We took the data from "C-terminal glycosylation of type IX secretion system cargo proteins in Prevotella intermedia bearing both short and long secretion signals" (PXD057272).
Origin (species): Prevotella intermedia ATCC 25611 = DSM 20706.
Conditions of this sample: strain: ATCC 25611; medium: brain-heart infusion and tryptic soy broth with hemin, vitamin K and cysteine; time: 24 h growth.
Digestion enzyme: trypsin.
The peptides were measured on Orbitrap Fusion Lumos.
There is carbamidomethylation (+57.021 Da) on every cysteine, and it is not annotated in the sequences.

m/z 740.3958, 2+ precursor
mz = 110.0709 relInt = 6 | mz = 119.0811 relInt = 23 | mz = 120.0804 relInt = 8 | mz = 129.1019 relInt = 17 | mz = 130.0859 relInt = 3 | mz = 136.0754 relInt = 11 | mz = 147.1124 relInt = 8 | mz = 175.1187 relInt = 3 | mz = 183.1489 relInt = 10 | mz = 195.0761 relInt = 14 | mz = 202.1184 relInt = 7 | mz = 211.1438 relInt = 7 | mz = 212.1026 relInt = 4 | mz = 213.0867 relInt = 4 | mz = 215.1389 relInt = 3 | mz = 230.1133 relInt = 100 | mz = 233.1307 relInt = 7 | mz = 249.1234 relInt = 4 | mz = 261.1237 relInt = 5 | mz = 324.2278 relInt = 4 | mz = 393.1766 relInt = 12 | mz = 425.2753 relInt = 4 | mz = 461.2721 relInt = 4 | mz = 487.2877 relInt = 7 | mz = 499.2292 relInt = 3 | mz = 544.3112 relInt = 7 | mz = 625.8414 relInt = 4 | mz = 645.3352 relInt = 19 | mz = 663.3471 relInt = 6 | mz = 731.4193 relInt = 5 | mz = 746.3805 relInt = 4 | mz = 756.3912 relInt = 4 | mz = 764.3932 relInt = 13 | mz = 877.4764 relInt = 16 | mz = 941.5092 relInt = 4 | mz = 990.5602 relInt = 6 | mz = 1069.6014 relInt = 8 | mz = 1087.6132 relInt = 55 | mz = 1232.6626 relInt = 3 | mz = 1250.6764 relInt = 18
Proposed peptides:
1. TQYPILTW[Oxidation]EGKK (90%)
Monoisotopic mass: 1478.7769 Da; Error: +0.1 ppm; Bond coverage: 8 of 11; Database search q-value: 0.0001
Peak identities:
mz = 110.0709 relInt = 6 ion = ? | mz = 119.0811 relInt = 23 ion = ? | mz = 120.0804 relInt = 8 ion = ? | mz = 129.1019 relInt = 17 ion = y_1-H2O | mz = 130.0859 relInt = 3 ion = y_1-NH3 | mz = 136.0754 relInt = 11 ion = immonium Y | mz = 147.1124 relInt = 8 ion = y_1 | mz = 175.1187 relInt = 3 ion = ? | mz = 183.1489 relInt = 10 ion = int. PI-CO | mz = 195.0761 relInt = 14 ion = ? | mz = 202.1184 relInt = 7 ion = a_2 | mz = 211.1438 relInt = 7 ion = int. PI | mz = 212.1026 relInt = 4 ion = b_2-H2O | mz = 213.0867 relInt = 4 ion = b_2-NH3 | mz = 215.1389 relInt = 3 ion = int. LT | mz = 230.1133 relInt = 100 ion = b_2 | mz = 233.1307 relInt = 7 ion = ? | mz = 249.1234 relInt = 4 ion = ? | mz = 261.1237 relInt = 5 ion = int. YP | mz = 324.2278 relInt = 4 ion = int. PIL | mz = 393.1766 relInt = 12 ion = b_3 | mz = 425.2753 relInt = 4 ion = int. PILT | mz = 461.2721 relInt = 4 ion = y_4 | mz = 487.2877 relInt = 7 ion = int. YPIL | mz = 499.2292 relInt = 3 ion = ? | mz = 544.3112 relInt = 7 ion = y_9 2+ | mz = 625.8414 relInt = 4 ion = y_10 2+ | mz = 645.3352 relInt = 19 ion = y_5-H2O | mz = 663.3471 relInt = 6 ion = y_5 | mz = 731.4193 relInt = 5 ion = ? | mz = 746.3805 relInt = 4 ion = y_6-H2O | mz = 756.3912 relInt = 4 ion = int. PILTW[Oxidation]E | mz = 764.3932 relInt = 13 ion = y_6 | mz = 877.4764 relInt = 16 ion = y_7 | mz = 941.5092 relInt = 4 ion = ? | mz = 990.5602 relInt = 6 ion = y_8 | mz = 1069.6014 relInt = 8 ion = y_9-H2O | mz = 1087.6132 relInt = 55 ion = y_9 | mz = 1232.6626 relInt = 3 ion = y_10-H2O | mz = 1250.6764 relInt = 18 ion = y_10